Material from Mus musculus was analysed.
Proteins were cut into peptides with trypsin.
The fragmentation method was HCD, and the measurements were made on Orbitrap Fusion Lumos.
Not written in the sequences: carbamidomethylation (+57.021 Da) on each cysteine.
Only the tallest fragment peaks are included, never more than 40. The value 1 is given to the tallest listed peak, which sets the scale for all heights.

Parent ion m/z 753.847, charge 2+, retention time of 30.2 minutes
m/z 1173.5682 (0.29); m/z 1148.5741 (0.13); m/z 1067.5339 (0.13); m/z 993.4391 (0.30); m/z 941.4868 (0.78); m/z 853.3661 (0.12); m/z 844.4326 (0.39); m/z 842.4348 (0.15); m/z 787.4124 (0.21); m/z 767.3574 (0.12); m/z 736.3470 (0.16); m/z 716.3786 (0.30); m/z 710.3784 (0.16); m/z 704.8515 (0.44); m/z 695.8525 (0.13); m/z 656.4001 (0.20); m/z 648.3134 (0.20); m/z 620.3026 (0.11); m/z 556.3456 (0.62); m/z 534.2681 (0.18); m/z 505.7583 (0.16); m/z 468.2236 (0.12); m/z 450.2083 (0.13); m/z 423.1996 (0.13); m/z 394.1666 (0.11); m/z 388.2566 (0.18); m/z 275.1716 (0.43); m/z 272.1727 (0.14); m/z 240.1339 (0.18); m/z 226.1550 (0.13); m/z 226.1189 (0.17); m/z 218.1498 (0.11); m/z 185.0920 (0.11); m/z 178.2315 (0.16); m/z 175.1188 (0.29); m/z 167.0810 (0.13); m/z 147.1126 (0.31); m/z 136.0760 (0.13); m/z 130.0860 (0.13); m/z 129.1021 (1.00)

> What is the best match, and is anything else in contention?
1. LGGGGGS(+79.97)PGACPALGAK 99%

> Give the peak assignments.
- y1, 147.1126
- y2, 218.1498
- y3, 275.1716
- y4, 388.2566
- y6, 556.3456
- y7, 716.3786
- y8, 787.4124
- y9, 844.4326
- y10, 941.4868
- y1-H2O, 129.1021
- y1-NH3, 130.0860
- y11-H3PO4²⁺, 505.7583
- y12-H3PO4, 1067.5339
- y12-H3PO4²⁺, 534.2681
- y16-H3PO4²⁺, 648.3134
- b7-H3PO4, 468.2236
- b11-H3PO4, 853.3661
- p-H3PO4²⁺, 704.8515
- internal PGA, 226.1189

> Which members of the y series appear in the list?
y1, y2, y3, y4, y6, y7, y8, y9 and y10.